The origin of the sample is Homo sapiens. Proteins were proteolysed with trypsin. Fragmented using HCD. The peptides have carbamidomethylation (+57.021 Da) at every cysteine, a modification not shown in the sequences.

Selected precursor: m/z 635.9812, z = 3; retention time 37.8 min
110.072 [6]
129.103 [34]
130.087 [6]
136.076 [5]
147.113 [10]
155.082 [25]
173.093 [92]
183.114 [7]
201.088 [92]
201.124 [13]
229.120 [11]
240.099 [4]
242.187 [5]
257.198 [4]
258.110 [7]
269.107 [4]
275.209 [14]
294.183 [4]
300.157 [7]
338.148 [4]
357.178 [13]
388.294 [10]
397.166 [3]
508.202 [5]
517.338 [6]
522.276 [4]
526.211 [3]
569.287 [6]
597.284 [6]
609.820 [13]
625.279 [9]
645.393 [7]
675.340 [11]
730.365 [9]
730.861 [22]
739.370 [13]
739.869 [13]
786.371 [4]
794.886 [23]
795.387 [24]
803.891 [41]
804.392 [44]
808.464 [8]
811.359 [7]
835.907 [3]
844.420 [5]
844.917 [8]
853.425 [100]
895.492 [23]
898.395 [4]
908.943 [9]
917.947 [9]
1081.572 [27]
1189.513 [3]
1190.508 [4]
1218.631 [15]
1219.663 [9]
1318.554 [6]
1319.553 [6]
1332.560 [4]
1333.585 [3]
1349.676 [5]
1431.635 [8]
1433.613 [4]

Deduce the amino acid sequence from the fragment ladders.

The neutral mass calculated from the precursor m/z 635.9812 and charge 3+ is 1904.922 Da.

y series (read from the C-terminus; start 19.018, water plus a proton):
y1 147.113: +128.095 = K
y2 275.209: +128.096 = K
y3 388.294: +113.085 = L/I
y4 517.338: +129.044 = E
y5 645.393: +128.055 = Q
y6 808.464: +163.071 = Y
y7 895.492: +87.028 = S
y8 1081.572: +186.080 = W
y9 1218.631: +137.059 = H
y10 1349.676: +131.045 = M
End of the y ladder to MH+: 556.25 = a gap, left open

b ions, from the N-terminus, starting at a proton (1.007):
b2 201.088: +200.081 = a gap that could be A + E
b3 300.157: +99.069 = V

Between the cleavages of b 300.157 and y 1349.676, by the precursor mass: 257.10 = a gap that could be A + W, or C(+57.02) + P, or E + Q

Putting the steps together: {200.081}V{257.10}MHWSYQELKK. This is not a full sequence. Mass does not tell L from I, so L stands for either.

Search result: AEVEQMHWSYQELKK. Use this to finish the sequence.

Gap 200.081 -> AE (200.080)
Gap 257.10 -> EQ (257.101)
Calculated mass 1904.909 Da; observed 1904.922 Da.

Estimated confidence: firm
Ions assigned:
ion	m/z
imm H	110.072
y1-H2O	129.103
y1-NH3	130.087
imm Y	136.076
y1	147.113
a2	173.093
b2	201.088
int(EV-CO)	201.124
int(EV)	229.120
int(EQ-H2O)	240.099
int(LK)	242.187
y2-H2O	257.198
int(EQ)	258.110
int(MH)	269.107
y2	275.209
b3	300.157
int(VEQ)	357.178
y3	388.294
int(QMH)	397.166
int(SYQE)	508.202
y4	517.338
int(EQMH)	526.211
y13^3	569.287
y9^2	609.820
y5	645.393
y10^2	675.340
y11-H2O^2	730.365
y11-NH3^2	730.861
y11^2	739.370
y11^2 iso1	739.869
y12-H2O^2	794.886
y12-H2O^2 iso1	795.387
y12^2	803.891
y12^2 iso1	804.392
y6	808.464
y13-H2O^2	844.420
y13-NH3^2	844.917
y13^2	853.425
y7	895.492
y14-H2O^2	908.943
y14^2	917.947
y8	1081.572
y9	1218.631
y10	1349.676